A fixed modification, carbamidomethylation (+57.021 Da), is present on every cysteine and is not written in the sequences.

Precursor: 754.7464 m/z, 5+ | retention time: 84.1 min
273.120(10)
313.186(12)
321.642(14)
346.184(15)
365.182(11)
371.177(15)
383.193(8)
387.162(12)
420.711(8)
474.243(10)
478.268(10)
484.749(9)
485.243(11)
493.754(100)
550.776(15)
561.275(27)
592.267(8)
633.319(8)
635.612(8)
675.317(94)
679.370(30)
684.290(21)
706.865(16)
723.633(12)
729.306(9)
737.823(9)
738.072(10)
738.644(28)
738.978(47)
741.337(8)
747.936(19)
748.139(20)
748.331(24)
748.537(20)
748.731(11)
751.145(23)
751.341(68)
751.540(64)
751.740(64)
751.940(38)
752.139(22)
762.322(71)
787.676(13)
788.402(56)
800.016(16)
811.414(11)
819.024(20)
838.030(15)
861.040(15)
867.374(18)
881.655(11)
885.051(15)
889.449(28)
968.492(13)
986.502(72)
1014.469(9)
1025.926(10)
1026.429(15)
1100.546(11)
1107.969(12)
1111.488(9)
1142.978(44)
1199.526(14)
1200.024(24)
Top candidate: HGYFHVVNNDYTHW[+3.9949]EM[+15.9949]YAIGGSANPTINSQGNR
Confidence in the match: medium
Peak identities: {"493.754": "y9++", "675.317": "y6", "986.502": "y9", "762.322": "b18+++", "751.341": "parent-NH3^5", "751.740": "parent-NH3^5 2nd isotope", "751.540": "parent-NH3^5 isotope", "788.402": "y7", "738.978": "b17+++ isotope", "1142.978": "b18++", "751.940": "parent-NH3^5 3rd isotope", "738.644": "b17+++", "889.449": "y8", "561.275": "y5", "1200.024": "b19++ isotope", "751.145": "parent-H2O^5", "684.290": "b16+++", "819.024": "b20+++", "800.016": "b19+++", "371.177": "b6++", "838.030": "b21+++", "550.776": "y10++", "346.184": "y3", "1026.429": "b16++ isotope", "1199.526": "b19++", "321.642": "b5++", "968.492": "y9-H2O", "387.162": "internal NSQG", "313.186": "internal VVN", "485.243": "y9-NH3++", "1100.546": "y10", "474.243": "y4", "1025.926": "b16++", "273.120": "internal SAN", "484.749": "y9-H2O++", "420.711": "b7++", "592.267": "b10++"}

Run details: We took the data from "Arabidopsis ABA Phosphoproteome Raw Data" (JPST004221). The sample under study is from Arabidopsis thaliana. Recorded for this sample: strain: Col-0; genotype: wild type; material: shoot; treatment: abscisic acid (ABA); dose: 50 µM; time: 90 min; extract: phosphopeptide enrichment (HAMMOC). Protein digestion was performed with trypsin. Instrument and fragmentation method: Q Exactive, HCD.